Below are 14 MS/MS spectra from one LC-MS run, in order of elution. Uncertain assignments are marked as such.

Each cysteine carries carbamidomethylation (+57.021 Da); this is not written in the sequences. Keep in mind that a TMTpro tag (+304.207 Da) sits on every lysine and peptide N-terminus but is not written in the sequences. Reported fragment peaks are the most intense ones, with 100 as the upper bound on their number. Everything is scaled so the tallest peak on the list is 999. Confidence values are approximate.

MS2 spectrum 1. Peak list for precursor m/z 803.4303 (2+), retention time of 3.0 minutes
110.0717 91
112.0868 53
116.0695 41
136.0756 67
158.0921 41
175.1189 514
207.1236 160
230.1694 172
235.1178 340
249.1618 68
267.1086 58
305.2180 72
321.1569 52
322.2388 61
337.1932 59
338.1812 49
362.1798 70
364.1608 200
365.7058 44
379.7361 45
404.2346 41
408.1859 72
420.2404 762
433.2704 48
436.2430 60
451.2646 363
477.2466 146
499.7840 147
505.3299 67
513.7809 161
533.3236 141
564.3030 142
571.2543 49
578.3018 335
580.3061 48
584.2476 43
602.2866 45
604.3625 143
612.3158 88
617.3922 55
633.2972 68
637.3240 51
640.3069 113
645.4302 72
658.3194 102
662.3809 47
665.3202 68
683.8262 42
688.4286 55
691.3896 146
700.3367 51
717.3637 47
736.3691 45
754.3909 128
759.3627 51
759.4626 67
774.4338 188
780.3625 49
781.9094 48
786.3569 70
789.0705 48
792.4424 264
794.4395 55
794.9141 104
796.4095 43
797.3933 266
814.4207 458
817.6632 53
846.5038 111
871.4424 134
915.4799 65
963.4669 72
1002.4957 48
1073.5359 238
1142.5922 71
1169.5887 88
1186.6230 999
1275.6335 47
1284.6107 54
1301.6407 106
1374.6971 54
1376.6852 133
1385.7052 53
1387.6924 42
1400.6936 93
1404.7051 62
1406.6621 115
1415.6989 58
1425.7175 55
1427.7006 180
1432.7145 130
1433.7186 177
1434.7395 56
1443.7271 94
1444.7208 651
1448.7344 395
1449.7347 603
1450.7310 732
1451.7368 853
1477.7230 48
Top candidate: DIASTPHELYR
Conf.: 0.99
Modified residues: only the fixed ones | Species: Homo sapiens | Order taken from the database: none
Fragment annotation: 110.0717 [imm H]; 112.0868 [imm R-NH3]; 136.0756 [imm Y]; 158.0921 [y1-NH3]; 175.1189 [y1]; 207.1236 [int(PH-CO)]; 235.1178 [int(PH)]; 267.1086 [int(HE)]; 321.1569 [y2-NH3]; 338.1812 [y2]; 364.1608 [int(PHE)]; 420.2404 [b1]; 451.2646 [y3]; 477.2466 [int(PHEL)]; 505.3299 [a2]; 513.7809 [b7++]; 533.3236 [b2]; 578.3018 [b8++]; 580.3061 [y4]; 604.3625 [b3]; 640.3069 [int(PHELY)]; 691.3896 [b4]; 700.3367 [y5-NH3]; 717.3637 [y5]; 774.4338 [b5-H2O]; 792.4424 [b5]; 794.9141 [precursor-NH3++]; 796.4095 [y6-H2O]; 797.3933 [y6-NH3]; 814.4207 [y6]; 1002.4957 [y8]; 1073.5359 [y9]; 1169.5887 [y10-NH3]; 1186.6230 [y10]

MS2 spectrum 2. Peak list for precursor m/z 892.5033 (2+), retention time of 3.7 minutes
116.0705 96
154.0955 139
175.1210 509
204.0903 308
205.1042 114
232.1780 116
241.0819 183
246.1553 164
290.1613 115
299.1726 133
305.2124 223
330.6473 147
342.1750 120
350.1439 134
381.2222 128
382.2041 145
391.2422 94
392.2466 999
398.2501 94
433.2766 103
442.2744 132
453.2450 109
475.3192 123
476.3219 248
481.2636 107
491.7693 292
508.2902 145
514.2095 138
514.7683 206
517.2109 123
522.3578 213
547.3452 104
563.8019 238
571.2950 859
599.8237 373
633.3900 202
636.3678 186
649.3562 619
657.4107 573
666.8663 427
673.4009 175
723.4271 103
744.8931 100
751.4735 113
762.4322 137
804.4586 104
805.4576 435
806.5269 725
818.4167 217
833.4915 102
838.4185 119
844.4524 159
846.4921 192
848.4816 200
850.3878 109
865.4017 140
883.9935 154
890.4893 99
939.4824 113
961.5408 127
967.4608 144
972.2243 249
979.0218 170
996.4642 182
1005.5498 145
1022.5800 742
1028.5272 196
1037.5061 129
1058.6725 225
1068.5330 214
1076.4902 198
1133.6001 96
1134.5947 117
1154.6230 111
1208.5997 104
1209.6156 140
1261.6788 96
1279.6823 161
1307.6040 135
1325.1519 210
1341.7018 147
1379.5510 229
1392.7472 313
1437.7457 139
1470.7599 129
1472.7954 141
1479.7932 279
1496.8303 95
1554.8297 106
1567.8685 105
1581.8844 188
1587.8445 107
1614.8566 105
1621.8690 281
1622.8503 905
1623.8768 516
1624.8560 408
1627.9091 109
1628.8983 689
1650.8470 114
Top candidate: SLQEEHVAVAQLR
Conf.: 0.99
Modified residues: only the fixed ones | Species: Homo sapiens | Order taken from the database: E5-H6, A10-Q11
Fragment annotation: 175.1210 [y1]; 299.1726 [int(VAQ)]; 305.2124 [whole tag]; 392.2466 [b1]; 398.2501 [y3-H2O]; 514.7683 [b6++]; 599.8237 [b8++]; 633.3900 [b3]; 649.3562 [b9++]; 657.4107 [y6]; 762.4322 [b4]; 805.4576 [b12++]; 883.9935 [precursor-NH3++]; 1005.5498 [y9-NH3]; 1022.5800 [y9]; 1028.5272 [b6]; 1133.6001 [y10-H2O]; 1134.5947 [y10-NH3]; 1261.6788 [y11-H2O]; 1279.6823 [y11]; 1392.7472 [y12]; 1479.7932 [b11-NH3]; 1496.8303 [b11]

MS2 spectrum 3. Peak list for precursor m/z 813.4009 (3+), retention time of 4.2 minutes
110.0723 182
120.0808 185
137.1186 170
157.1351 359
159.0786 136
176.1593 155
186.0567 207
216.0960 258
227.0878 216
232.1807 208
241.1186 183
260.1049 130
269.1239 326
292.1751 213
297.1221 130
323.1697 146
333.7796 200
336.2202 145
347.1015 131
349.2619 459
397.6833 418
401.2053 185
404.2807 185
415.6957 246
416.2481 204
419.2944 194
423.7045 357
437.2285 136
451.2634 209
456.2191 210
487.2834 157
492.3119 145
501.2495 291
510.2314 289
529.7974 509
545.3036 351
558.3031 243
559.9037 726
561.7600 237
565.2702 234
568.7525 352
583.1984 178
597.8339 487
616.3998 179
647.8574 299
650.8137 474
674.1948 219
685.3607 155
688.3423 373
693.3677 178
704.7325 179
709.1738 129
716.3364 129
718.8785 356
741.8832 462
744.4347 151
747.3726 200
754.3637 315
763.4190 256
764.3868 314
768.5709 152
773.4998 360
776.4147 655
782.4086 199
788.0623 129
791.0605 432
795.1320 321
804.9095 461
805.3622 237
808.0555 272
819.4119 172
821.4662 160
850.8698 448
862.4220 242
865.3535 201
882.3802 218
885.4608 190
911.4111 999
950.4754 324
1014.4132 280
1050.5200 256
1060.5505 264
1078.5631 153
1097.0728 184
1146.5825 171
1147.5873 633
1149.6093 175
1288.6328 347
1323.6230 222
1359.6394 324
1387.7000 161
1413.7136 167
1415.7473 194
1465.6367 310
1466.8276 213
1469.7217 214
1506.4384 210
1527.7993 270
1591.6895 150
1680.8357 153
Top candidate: SEENM(+15.99)PGGGLSAGLASANSNVR
Conf.: 0.60
Fragment annotation: 747.3726 [y7]; 764.3868 [b4]; 911.4111 [b5]; 1146.5825 [y12]; 1413.7136 [y16-NH3]; 1527.7993 [y17]

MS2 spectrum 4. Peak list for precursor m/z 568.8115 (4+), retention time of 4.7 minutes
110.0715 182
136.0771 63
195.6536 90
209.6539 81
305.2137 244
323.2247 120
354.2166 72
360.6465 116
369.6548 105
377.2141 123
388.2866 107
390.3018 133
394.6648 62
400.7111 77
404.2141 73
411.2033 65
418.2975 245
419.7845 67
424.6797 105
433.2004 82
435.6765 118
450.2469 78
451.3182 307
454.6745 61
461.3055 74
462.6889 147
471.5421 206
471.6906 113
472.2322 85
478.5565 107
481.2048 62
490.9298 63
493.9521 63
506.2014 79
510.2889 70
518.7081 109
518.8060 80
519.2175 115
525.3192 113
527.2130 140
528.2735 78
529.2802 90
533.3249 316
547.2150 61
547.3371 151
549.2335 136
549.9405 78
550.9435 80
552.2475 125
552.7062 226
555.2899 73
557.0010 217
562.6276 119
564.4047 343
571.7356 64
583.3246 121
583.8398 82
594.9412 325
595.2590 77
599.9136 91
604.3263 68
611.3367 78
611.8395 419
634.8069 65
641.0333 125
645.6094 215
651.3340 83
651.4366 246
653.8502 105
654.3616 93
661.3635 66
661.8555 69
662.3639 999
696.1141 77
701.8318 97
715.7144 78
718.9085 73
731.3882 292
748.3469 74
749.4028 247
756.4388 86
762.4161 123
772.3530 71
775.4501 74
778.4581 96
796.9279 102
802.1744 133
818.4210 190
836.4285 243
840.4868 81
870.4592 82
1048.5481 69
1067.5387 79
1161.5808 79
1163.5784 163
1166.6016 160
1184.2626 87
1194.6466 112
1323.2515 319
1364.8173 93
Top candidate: IDESSLTGESDQVRK
Conf.: 0.99
Modified residues: only the fixed ones | Species: Homo sapiens | Order taken from the database: L6-T7, S10-R14
Fragment annotation: 305.2137 [whole tag]; 390.3018 [a1]; 418.2975 [b1]; 451.3182 [y1]; 510.2889 [y6-NH3++]; 518.8060 [y6++]; 533.3249 [b2]; 583.3246 [y7++]; 611.8395 [y8++]; 653.8502 [y9-NH3++]; 662.3639 [b3]; 718.9085 [y10++]; 731.3882 [b4-H2O]; 749.4028 [b4]; 762.4161 [y11++]; 796.9279 [y12-H2O++]; 818.4210 [b5-H2O]; 836.4285 [b5]; 870.4592 [y13++]

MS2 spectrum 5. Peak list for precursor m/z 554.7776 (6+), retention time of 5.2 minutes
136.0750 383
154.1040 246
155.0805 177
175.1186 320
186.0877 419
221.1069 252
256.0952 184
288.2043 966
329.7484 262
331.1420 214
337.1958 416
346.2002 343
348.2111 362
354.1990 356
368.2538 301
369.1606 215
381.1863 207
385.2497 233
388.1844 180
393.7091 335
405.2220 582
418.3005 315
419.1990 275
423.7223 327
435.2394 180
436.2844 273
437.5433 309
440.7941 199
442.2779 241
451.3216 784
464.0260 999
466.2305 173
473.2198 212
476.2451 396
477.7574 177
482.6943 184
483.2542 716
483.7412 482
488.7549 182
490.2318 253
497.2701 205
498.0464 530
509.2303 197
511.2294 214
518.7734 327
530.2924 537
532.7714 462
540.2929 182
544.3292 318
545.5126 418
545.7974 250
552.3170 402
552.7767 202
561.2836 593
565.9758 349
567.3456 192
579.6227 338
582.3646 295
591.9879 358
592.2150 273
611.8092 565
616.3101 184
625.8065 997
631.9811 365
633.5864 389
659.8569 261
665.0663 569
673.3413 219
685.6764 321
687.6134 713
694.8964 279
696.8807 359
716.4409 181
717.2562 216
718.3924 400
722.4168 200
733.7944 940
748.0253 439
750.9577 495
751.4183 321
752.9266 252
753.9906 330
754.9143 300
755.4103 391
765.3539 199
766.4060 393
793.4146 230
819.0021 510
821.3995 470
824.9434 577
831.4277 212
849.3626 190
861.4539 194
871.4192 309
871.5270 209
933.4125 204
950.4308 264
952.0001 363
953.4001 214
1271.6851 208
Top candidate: HHQEEVGELLGQIQGSGAAQAQM(+15.99)QAETR
Conf.: 0.90
Modified residues: oxidation on M23 | Species: Homo sapiens | Order taken from the database: H2-Q3, E4-V6, L9-Q12, I13-Q14, G15-Q20, A21-Q24, A25-T27
Fragment annotation: 175.1186 [y1]; 354.1990 [b3++]; 388.1844 [y3-NH3]; 442.2779 [b1]; 476.2451 [y4]; 532.7714 [b6++]; 552.7767 [b7-NH3++]; 561.2836 [b7++]; 625.8065 [b8++]; 673.3413 [b9-H2O++]; 831.4277 [b12++]; 933.4125 [y8-NH3]; 950.4308 [y8]; 952.0001 [b14++]

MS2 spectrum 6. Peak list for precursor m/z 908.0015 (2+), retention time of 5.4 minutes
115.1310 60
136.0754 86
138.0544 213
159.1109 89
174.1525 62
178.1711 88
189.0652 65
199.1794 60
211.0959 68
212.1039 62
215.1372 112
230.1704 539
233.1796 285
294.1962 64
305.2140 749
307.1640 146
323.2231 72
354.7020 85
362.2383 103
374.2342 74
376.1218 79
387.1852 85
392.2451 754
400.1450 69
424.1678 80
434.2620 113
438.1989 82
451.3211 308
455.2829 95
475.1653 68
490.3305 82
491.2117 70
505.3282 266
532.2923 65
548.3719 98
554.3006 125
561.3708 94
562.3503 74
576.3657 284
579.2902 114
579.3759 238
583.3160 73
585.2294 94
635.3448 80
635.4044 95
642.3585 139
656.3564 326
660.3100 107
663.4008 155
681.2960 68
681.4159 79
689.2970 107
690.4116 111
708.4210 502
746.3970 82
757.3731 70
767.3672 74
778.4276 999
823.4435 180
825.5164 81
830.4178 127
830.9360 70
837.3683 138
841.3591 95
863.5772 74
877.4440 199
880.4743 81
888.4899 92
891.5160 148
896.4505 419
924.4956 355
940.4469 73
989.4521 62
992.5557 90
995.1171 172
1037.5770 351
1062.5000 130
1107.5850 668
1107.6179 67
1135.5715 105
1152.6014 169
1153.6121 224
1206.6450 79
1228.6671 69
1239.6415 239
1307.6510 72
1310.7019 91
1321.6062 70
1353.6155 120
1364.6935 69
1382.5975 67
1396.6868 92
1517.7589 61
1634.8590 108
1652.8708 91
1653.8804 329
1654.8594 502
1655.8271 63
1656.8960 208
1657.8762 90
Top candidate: SLASDITDEQK
Conf.: 0.99
Modified residues: only the fixed ones | Species: Homo sapiens | Order taken from the database: none
Fragment annotation: 305.2140 [whole tag]; 387.1852 [int(LASD)]; 392.2451 [b1]; 451.3211 [y1]; 505.3282 [b2]; 548.3719 [a3]; 561.3708 [y2-H2O]; 562.3503 [y2-NH3]; 576.3657 [b3]; 579.3759 [y2]; 635.4044 [a4]; 663.4008 [b4]; 690.4116 [y3-H2O]; 708.4210 [y3]; 778.4276 [b5]; 823.4435 [y4]; 891.5160 [b6]; 924.4956 [y5]; 992.5557 [b7]; 1037.5770 [y6]; 1107.5850 [b8]; 1135.5715 [y7-NH3]; 1152.6014 [y7]; 1153.6121 [y7 iso1]; 1239.6415 [y8]; 1364.6935 [b10]

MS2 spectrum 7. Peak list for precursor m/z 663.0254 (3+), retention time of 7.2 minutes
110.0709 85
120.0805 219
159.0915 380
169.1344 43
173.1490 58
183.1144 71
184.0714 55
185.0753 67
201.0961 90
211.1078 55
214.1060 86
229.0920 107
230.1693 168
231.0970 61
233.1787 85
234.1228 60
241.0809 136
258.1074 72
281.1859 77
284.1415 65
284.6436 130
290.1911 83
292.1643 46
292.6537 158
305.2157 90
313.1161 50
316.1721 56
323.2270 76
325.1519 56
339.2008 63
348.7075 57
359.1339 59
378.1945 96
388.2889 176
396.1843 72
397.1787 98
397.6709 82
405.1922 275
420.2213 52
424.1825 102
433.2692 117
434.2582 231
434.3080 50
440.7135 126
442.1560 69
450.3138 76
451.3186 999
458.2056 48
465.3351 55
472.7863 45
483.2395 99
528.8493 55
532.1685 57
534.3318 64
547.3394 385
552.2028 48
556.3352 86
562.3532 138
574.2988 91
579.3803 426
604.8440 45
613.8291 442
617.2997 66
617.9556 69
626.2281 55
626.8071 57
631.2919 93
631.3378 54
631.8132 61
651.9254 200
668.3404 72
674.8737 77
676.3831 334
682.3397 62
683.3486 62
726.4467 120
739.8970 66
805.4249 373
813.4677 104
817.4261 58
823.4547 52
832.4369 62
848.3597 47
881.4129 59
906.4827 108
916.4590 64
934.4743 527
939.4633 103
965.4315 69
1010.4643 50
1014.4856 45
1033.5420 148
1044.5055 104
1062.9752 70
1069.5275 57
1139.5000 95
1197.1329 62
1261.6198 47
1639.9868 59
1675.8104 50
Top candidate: ELEEEVNNFQK
Conf.: 0.99
Modified residues: only the fixed ones | Species: Homo sapiens | Order taken from the database: none
Fragment annotation: 120.0805 [imm F]; 290.1911 [y2++]; 305.2157 [whole tag]; 434.2582 [b1]; 451.3186 [y1]; 547.3394 [b2]; 562.3532 [y2-NH3]; 579.3803 [y2]; 676.3831 [b3]; 726.4467 [y3]; 805.4249 [b4]; 823.4547 [y4-NH3]; 916.4590 [b5-H2O]; 934.4743 [b5]; 1033.5420 [b6]; 1261.6198 [b8]

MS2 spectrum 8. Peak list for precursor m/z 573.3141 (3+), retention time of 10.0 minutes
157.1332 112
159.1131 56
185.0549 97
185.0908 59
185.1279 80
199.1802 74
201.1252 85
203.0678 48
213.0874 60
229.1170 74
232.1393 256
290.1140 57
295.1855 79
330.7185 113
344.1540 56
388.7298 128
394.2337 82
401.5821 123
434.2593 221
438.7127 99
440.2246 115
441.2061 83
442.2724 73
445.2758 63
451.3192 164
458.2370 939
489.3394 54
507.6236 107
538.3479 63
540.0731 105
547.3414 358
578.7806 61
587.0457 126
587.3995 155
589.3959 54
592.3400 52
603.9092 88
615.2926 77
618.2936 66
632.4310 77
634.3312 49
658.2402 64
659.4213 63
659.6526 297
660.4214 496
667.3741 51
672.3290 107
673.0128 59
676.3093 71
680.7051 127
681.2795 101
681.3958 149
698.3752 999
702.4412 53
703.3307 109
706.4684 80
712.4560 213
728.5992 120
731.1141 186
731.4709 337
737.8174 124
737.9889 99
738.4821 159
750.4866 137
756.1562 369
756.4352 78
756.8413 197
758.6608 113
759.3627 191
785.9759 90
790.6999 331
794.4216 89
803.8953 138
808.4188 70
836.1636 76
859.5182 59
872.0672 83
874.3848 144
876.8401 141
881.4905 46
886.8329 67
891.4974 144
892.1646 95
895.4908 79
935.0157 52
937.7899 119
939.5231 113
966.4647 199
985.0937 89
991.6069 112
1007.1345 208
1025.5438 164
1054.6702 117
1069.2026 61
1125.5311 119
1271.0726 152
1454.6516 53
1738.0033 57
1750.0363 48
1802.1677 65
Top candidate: ELLALDSVDPEGR
Conf.: 0.99
Modified residues: only the fixed ones | Species: Homo sapiens | Order taken from the database: V8-D9, P10-E11, G12-R13
Fragment annotation: 232.1393 [y2]; 344.1540 [y3-NH3]; 434.2593 [b1]; 440.2246 [y4-H2O]; 441.2061 [y4-NH3]; 458.2370 [y4]; 547.3414 [b2]; 632.4310 [a3]; 634.3312 [y12-NH3++]; 660.4214 [b3]; 672.3290 [y6]; 731.4709 [b4]; 759.3627 [y7]; 874.3848 [y8]

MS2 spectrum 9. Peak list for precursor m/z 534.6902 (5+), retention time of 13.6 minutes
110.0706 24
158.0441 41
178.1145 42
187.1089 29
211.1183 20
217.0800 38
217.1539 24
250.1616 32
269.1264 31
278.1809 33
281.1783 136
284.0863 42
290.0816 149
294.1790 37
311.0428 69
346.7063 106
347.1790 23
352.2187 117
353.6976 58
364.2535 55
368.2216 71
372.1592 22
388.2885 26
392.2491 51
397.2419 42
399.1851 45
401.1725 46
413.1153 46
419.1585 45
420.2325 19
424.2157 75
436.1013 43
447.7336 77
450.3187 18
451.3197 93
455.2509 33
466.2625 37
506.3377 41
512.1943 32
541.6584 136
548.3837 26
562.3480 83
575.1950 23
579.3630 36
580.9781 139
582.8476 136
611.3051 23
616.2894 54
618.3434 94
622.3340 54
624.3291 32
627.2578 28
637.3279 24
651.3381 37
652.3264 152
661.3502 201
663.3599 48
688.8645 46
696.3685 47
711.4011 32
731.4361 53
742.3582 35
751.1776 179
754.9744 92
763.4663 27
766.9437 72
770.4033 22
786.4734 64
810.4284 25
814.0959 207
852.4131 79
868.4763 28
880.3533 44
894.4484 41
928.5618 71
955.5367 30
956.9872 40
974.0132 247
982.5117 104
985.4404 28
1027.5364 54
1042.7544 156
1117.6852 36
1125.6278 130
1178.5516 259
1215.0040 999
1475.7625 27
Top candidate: SMEIEVLVDADPVVDSSQK
Conf.: 0.90
Modified residues: only the fixed ones | Species: Homo sapiens | Order taken from the database: M2-E3, I4-E5, V6-V14, D15-Q18
Fragment annotation: 364.2535 [a1]; 368.2216 [y4-H2O++]; 392.2491 [b1]; 451.3197 [y1]; 562.3480 [y2-NH3]; 624.3291 [a3]; 652.3264 [b3]; 868.4763 [y5]; 894.4484 [b5]

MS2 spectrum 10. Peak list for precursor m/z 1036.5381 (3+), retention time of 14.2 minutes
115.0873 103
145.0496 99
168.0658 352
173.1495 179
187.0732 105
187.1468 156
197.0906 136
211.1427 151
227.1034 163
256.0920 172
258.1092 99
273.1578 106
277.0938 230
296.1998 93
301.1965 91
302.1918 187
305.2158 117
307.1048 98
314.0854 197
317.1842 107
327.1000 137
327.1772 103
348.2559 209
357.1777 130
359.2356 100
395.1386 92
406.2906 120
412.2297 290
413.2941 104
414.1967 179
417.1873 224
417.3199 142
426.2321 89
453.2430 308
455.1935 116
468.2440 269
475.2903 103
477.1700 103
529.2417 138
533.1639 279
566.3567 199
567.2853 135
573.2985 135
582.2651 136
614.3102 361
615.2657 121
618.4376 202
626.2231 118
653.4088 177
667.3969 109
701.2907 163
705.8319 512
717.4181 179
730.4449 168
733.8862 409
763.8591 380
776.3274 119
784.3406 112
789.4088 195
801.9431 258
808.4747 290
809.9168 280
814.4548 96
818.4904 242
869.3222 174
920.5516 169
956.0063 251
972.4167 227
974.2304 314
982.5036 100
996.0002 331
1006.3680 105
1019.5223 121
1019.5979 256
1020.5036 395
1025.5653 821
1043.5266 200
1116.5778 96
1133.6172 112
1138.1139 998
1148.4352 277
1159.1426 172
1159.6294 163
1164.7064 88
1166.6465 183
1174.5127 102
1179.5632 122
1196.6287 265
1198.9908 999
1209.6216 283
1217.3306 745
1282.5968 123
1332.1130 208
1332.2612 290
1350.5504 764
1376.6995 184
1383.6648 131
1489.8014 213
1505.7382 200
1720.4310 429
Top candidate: AQVNTSDLNEELGQVEYVFTDK
Conf.: 0.90
Modified residues: only the fixed ones | Species: Homo sapiens | Order taken from the database: A1-N4, T5-L8, N9-E10, G13-V18, D21-K22
Fragment annotation: 305.2158 [whole tag]; 348.2559 [a1]; 566.3567 [y2]; 667.3969 [y3]; 717.4181 [b4]; 801.9431 [y11++]; 814.4548 [y4]; 1116.5778 [b8-NH3]; 1133.6172 [b8]; 1376.6995 [b10]; 1489.8014 [y10]; 1505.7382 [b11]

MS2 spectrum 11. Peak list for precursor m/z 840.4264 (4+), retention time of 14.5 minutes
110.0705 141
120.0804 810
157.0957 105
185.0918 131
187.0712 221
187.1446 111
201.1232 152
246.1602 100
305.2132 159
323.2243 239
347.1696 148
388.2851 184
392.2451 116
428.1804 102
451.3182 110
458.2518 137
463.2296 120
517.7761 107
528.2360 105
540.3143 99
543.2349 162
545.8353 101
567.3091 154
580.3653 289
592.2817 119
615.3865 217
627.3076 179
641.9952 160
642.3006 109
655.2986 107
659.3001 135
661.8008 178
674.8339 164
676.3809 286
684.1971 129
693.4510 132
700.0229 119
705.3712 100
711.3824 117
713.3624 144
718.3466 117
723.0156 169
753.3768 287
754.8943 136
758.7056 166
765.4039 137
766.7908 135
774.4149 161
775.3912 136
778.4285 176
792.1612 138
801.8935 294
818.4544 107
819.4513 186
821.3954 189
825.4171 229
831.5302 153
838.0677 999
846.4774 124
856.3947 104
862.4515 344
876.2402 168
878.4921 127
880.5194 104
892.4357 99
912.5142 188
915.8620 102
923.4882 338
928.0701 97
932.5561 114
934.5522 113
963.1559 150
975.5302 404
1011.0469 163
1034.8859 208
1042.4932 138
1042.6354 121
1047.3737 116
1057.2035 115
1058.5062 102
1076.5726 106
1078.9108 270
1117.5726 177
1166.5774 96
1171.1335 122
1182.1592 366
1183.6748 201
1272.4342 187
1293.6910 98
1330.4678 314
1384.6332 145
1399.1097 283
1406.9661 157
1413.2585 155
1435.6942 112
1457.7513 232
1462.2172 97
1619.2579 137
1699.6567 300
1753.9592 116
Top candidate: EELGELFAQVPSMGEEGGDADLSIEK
Conf.: 0.90
Modified residues: only the fixed ones | Species: Homo sapiens | Order taken from the database: E1-L3, G4-E5, F7-D19, A20-S23
Fragment annotation: 120.0804 [imm F]; 305.2132 [whole tag]; 451.3182 [y1]; 540.3143 [y7++]; 580.3653 [y2]; 676.3809 [b3]; 693.4510 [y3]; 775.3912 [y12-NH3++]; 862.4515 [b5]; 975.5302 [b6]

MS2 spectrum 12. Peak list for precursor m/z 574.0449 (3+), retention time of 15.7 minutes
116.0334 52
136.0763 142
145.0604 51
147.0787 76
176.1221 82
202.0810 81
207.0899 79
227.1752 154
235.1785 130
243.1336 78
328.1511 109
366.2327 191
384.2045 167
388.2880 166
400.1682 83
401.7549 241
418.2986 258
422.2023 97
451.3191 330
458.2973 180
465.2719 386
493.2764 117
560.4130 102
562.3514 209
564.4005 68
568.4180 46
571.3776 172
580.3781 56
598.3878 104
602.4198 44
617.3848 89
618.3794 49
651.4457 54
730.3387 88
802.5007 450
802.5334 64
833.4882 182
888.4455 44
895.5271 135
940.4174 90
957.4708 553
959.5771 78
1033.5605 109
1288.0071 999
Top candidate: LEALAILLQK
Conf.: 0.90
Modified residues: only the fixed ones | Species: Homo sapiens | Order taken from the database: E2-A3, L4-A5, I6-Q9
Fragment annotation: 418.2986 [b1]; 451.3191 [y1]; 562.3514 [y2-NH3]; 618.3794 [b3]; 802.5007 [b5]

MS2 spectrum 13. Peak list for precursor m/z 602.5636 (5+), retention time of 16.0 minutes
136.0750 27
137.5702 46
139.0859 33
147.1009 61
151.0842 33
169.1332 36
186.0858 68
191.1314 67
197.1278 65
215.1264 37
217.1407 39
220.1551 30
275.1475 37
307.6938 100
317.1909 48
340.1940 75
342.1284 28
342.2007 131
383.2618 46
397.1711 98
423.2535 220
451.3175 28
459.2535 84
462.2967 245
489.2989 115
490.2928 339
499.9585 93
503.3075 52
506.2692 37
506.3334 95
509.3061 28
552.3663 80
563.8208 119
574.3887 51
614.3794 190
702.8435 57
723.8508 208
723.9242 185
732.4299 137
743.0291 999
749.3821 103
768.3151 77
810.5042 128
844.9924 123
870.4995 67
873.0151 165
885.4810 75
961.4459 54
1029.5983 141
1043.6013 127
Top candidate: ANLLEIAPHLSAPLPIMLPVYK
Conf.: 0.90
Modified residues: only the fixed ones | Species: Homo sapiens | Order taken from the database: A1-N2, L3-S11, A12-L14, P15-M17, P19-V20
Fragment annotation: 136.0750 [imm Y]; 307.6938 [y2++]; 451.3175 [y1]; 462.2967 [y5++]; 490.2928 [b2]; 506.2692 [int(PHLSA)]; 614.3794 [y2]; 732.4299 [b11++]; 810.5042 [y4]; 873.0151 [b14++]; 1043.6013 [b17++]

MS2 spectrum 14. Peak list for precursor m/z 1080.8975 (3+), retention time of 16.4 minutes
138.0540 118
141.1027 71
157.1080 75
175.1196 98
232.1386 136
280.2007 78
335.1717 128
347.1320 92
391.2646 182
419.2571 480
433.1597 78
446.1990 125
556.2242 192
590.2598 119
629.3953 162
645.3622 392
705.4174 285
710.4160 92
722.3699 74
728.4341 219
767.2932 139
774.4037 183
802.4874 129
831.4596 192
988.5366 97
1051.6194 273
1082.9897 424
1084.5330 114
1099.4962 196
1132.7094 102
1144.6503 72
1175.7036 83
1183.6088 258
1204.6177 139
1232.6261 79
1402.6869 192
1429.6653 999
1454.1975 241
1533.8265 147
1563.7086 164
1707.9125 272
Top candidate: NPLPPIDLADIEDLSEDTLTEATLQGR
Conf.: 0.90
Modified residues: only the fixed ones | Species: Homo sapiens | Order taken from the database: P2-L3, P4-D7, L8-D13, L14-E16, D17-T18, L19-T20, A22-Q25
Fragment annotation: 157.1080 [y1-H2O]; 175.1196 [y1]; 232.1386 [y2]; 391.2646 [a1]; 419.2571 [b1]; 433.1597 [int(SEDT)]; 629.3953 [b3]; 645.3622 [y6]; 774.4037 [y7]; 988.5366 [y9]; 1051.6194 [b7]; 1204.6177 [y11]; 1402.6869 [y13-H2O]; 1707.9125 [b13]

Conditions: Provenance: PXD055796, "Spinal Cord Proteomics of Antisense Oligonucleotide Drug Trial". The sample material stems from Homo sapiens. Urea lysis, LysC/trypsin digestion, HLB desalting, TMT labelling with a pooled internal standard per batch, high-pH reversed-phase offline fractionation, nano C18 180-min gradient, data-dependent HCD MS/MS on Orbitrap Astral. Experimental condition: run type: fraction series; material: spinal cord tissue; extract: high-pH reversed-phase peptide fraction; fraction: 60. Digestion of the proteins employed trypsin. Acquired on Orbitrap Astral with HCD.